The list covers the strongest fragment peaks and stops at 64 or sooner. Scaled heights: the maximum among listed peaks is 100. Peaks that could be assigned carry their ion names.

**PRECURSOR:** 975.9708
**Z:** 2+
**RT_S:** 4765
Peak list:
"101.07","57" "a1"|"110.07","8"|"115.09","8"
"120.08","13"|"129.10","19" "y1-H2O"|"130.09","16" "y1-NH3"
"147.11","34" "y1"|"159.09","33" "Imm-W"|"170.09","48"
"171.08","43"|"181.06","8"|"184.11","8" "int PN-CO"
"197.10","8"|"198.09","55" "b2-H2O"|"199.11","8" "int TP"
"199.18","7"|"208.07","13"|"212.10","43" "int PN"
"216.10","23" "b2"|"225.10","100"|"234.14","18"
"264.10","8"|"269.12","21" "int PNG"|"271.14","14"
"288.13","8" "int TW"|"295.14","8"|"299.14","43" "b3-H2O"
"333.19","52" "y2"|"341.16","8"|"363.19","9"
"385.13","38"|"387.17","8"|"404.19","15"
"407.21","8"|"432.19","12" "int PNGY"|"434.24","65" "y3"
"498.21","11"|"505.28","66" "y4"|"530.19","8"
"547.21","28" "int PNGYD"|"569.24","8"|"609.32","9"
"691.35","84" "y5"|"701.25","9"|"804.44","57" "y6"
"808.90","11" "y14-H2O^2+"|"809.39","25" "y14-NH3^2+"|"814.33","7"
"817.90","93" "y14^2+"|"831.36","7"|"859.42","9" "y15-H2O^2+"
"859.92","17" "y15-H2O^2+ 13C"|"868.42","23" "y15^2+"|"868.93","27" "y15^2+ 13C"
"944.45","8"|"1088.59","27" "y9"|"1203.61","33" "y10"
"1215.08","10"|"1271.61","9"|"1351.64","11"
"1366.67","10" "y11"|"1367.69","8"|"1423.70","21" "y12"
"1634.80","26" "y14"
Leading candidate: (+57.02)-ASTPNGYDNGIIWATWK
Conf.: 70%
Could also be: none found

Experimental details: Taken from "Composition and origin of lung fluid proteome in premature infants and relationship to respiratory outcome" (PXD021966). Taxon: Homo sapiens. Cleaved with trypsin. Mass spectrometer: Q Exactive. Fragmentation method: HCD.